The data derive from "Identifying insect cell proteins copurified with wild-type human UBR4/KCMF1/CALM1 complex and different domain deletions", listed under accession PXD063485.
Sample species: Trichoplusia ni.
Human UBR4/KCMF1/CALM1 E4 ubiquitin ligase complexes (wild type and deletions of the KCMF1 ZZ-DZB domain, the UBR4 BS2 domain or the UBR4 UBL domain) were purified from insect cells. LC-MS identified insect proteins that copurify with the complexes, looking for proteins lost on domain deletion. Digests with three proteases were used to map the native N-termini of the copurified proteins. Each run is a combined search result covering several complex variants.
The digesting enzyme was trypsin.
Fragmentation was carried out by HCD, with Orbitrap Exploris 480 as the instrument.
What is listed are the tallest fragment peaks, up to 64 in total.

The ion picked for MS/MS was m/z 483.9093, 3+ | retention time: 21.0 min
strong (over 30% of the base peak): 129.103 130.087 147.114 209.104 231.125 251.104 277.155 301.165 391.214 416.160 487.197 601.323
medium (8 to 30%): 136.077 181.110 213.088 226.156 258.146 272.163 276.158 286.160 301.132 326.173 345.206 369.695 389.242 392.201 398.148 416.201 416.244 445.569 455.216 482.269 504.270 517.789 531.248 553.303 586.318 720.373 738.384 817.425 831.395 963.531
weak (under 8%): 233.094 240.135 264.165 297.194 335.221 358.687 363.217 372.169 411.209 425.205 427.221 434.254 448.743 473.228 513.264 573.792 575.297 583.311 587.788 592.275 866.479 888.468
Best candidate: DYHAPKHPDLEK
Confidence: very high, 99%
Modified residues: none
Formula: C65H96N18O20
Mass error: +0.9 ppm
Share of listed intensity explained: 81%
Bonds covered: 11 of 11
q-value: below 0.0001
From protein: 40S ribosomal protein S10 (LOC113508227, A0A7E5X3M5)
Position in protein: 26-37
Protein's organism: Trichoplusia ni
Residues the ladder does not order: none
Fragment annotation: 129.103 y1-18, 130.087 y1-17, 136.077 Y immonium, 147.114 y1, 181.110 internal HA-28, 209.104 internal HA, 213.088 internal PD, 226.156 internal PK, 251.104 a2, 258.146 y2-18, 276.158 y2, 297.194 internal APK, 301.132 internal YH, 301.165 y5^2, 326.173 internal PDL, 363.217 internal PKH, 369.695 y6^2, 372.169 internal YHA, 389.242 y3, 391.214 y10^3, 398.148 b3-18, 416.160 b3, 416.201 b7-18^2, 425.205 b7^2, 434.254 internal HAPK, 445.569 y11^3, 455.216 internal PDLE, 482.269 y8^2, 487.197 b4, 504.270 y4, 517.789 y9^2, 531.248 b9^2, 575.297 internal PKHPD, 583.311 y5-18, 586.318 y10^2, 587.788 b10^2, 601.323 y5, 720.373 y6-18, 738.384 y6, 831.395 b7-18, 866.479 y7, 963.531 y8